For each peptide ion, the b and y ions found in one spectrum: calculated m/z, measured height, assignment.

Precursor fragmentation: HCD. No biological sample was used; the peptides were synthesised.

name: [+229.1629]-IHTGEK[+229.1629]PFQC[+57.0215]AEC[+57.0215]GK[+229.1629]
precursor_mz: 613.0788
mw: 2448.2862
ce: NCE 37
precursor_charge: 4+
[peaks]
240.660   4 (b2²⁺)
291.184   4 (b3²⁺)
297.168   8 (y3²⁺)
319.695   3 (b4²⁺)
343.254   13 (b1)
375.566   21 (b6³⁺)
376.276   14 (y1)
384.216   9 (b5²⁺)
407.917   10 (b7³⁺)
433.297   61 (y2)
456.940   14 (b8³⁺)
480.313   15 (b2)
499.626   21 (b9³⁺)
552.969   7 (b10³⁺)
562.845   100 (b6²⁺)
576.648   2 (b11³⁺)
581.361   3 (b3)
593.328   67 (y3)
611.371   3 (b7²⁺)
638.382   1 (b4)
684.906   20 (b8²⁺)
722.370   36 (y4)
748.935   26 (b9²⁺)
767.425   7 (b5)
793.408   15 (y5)
828.950   8 (b10²⁺)
841.942   2 (y10²⁺)
864.469   6 (b11²⁺)
928.990   6 (b12²⁺)
953.438   8 (y6)

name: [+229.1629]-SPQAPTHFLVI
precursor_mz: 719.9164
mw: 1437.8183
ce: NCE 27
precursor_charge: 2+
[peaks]
231.170   1 (y2)
317.202   3 (b1)
474.759   31 (b7²⁺)
542.314   1 (b3)
548.293   67 (b8²⁺)
604.835   100 (b9²⁺)
613.351   6 (b4)
628.382   2 (y5)
654.369   85 (b10²⁺)
811.451   5 (b6)
826.482   1 (y7)
948.510   3 (b7)

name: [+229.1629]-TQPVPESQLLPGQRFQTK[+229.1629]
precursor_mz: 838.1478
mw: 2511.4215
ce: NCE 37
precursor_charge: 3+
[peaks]
331.218   58 (b1)
376.276   19 (y1)
454.779   1 (y5²⁺)
459.276   100 (b2)
477.323   10 (y2)
518.809   1 (y6²⁺)
547.319   2 (y7²⁺)
556.329   11 (b3)
595.846   33 (y8²⁺)
605.382   7 (y3)
652.388   11 (y9²⁺)
655.398   95 (b4)
708.930   5 (y10²⁺)
752.450   14 (y4)
772.959   4 (y11²⁺)
816.475   24 (y12²⁺)
880.996   4 (y13²⁺)
881.493   16 (b6)
908.552   3 (y5)
929.523   76 (y14²⁺)
968.525   5 (b7)
979.057   6 (y15²⁺)
1018.560   3 (b16²⁺)
1027.583   41 (y16²⁺)
1091.613   2 (y17²⁺)
1093.632   3 (y7)
1096.584   12 (b8)
1190.684   36 (y8)
1209.668   7 (b9)
1303.768   6 (y9)
1322.752   7 (b10)
1416.852   2 (y10)
1858.038   2 (y14)

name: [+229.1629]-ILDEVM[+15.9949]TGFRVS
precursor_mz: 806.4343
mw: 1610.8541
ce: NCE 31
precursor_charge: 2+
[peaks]
343.254   79 (b1)
456.338   33 (b2)
565.309   18 (y5)
571.365   100 (b3)
666.357   13 (y6)
700.408   36 (b4)
704.379   51 (b10²⁺)
753.913   36 (b11²⁺)
799.476   38 (b5)
912.461   15 (y8)
946.512   15 (b6)
1041.503   33 (y9)
1104.581   5 (b8)
1156.530   10 (y10)
1269.614   26 (y11)

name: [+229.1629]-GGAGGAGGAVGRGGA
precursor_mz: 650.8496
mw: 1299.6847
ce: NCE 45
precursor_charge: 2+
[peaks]
147.076   6 (y2)
204.098   18 (y3)
287.192   26 (b1)
344.213   32 (b2)
415.250   36 (b3)
417.220   17 (y5)
472.272   21 (b4)
516.289   10 (y6)
529.293   51 (b5)
600.330   25 (b6)
606.326   8 (b14²⁺)
657.352   32 (b7)
701.369   13 (y9)
714.373   100 (b8)
785.410   98 (b9)
884.479   10 (b10)
886.449   16 (y12)
941.500   10 (b11)
1014.508   13 (y14)

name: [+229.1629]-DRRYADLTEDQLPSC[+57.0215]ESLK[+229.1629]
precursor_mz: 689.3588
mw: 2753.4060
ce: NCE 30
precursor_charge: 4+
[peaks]
245.184   3 (y2²⁺)
288.700   1 (y3²⁺)
336.180   1 (b6³⁺)
345.197   16 (b1)
376.276   100 (y1)
433.236   9 (y5²⁺)
446.254   1 (b5²⁺)
450.572   2 (b9³⁺)
476.752   1 (y6²⁺)
488.914   33 (b10³⁺)
489.360   42 (y2)
503.767   28 (b6²⁺)
525.279   64 (y7²⁺)
531.600   45 (b11³⁺)
560.309   4 (b7²⁺)
569.295   10 (b12³⁺)
576.392   76 (y3)
581.821   3 (y8²⁺)
601.646   3 (b13³⁺)
610.833   3 (b8²⁺)
630.657   3 (b14³⁺)
657.399   2 (b3)
675.354   14 (b9²⁺)
684.000   2 (b15³⁺)
705.434   31 (y4)
727.014   4 (b16³⁺)
732.868   90 (b10²⁺)
756.025   3 (b17³⁺)
796.897   96 (b11²⁺)
853.439   63 (b12²⁺)
865.465   15 (y5)
945.481   4 (b14²⁺)
952.497   16 (y6)
1006.527   2 (b6)
1049.550   22 (y7)
1090.018   2 (b16²⁺)

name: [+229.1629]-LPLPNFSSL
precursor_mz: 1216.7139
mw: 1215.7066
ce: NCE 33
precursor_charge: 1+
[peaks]
219.134   3 (y2)
306.166   1 (y3)
343.254   100 (b1)
440.307   30 (b2)
453.234   3 (y4)
553.391   80 (b3)
650.444   1 (b4)
664.330   45 (y6)
764.487   6 (b5)
777.414   3 (y7)
874.467   11 (y8)
911.555   3 (b6)
998.587   2 (b7)

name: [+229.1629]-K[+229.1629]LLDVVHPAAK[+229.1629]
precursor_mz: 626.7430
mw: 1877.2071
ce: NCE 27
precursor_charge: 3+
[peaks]
308.205   12 (y4²⁺)
376.276   3 (y1)
376.734   17 (y5²⁺)
407.302   1 (b3²⁺)
426.269   2 (y6²⁺)
447.313   5 (y2)
464.815   11 (b4²⁺)
475.803   11 (y7²⁺)
514.349   9 (b5²⁺)
518.350   6 (y3)
563.884   36 (b6²⁺)
615.403   83 (y4)
632.413   100 (b7²⁺)
680.939   2 (b8²⁺)
716.458   3 (b9²⁺)
751.977   1 (b10²⁺)
752.462   8 (y5)
851.530   1 (y6)
928.623   8 (b4)
950.598   3 (y7)
1027.692   2 (b5)
1126.760   14 (b6)
1263.819   3 (b7)

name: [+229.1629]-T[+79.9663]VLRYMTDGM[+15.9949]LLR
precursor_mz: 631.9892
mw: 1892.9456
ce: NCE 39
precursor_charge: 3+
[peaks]
175.119   80 (y1)
288.203   10 (y2)
390.223   22 (b4²⁺)
401.287   10 (y3)
411.184   13 (b1)
471.754   4 (b5²⁺)
510.253   4 (b2)
537.274   6 (b6²⁺)
548.323   4 (y4)
587.798   4 (b7²⁺)
605.344   100 (y5)
623.337   8 (b3)
636.315   4 (y10²⁺)
645.312   14 (b8²⁺)
673.823   17 (b9²⁺)
720.371   5 (y6)
747.340   6 (b10²⁺)
821.419   7 (y7)
1115.522   2 (y9)